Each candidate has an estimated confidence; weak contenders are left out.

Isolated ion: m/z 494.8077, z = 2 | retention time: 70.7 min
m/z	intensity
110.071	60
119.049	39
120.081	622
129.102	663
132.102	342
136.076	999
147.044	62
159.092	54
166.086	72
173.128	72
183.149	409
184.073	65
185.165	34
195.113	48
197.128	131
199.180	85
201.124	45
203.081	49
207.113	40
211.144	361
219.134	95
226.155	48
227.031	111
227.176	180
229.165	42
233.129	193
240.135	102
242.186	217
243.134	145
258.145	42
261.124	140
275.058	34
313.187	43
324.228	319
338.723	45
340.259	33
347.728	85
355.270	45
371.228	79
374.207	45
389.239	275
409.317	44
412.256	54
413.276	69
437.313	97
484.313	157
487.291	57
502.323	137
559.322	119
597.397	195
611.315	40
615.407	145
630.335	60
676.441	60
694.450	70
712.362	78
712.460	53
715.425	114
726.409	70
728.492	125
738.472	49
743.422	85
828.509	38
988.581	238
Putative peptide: YPLLLKEL, probability 0.55 / YPLLLKEI, probability 0.35 / YPLILKEL, probability 0.10
Fragment matches under the best match: {"y1": 132.102, "y3": 389.239, "y4": 502.323, "y5": 615.407, "y6": 728.492, "y7^2": 413.276, "b2": 261.124, "b3": 374.207, "b4": 487.291, "y2-H2O": 243.134, "y3-H2O": 371.228, "y4-H2O": 484.313, "y5-H2O": 597.397, "a2": 233.129, "int(PLL)": 324.228, "int(LLL)": 340.259, "int(LLK)": 355.270, "int(PLLL)": 437.313, "int(PLLLKE)": 694.450, "imm Y": 136.076}

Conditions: organism=Homo sapiens. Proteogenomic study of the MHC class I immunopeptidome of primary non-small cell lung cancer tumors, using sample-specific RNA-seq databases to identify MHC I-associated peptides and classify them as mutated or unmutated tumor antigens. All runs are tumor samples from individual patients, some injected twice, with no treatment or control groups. Conditions of this sample: material: lung tumor tissue; clinical group: non-small cell lung carcinoma; extract: MHC class I immunoprecipitation (W6/32), eluted peptides. The experiment did not involve protease digestion of the sample. MS instrument: orbitrap.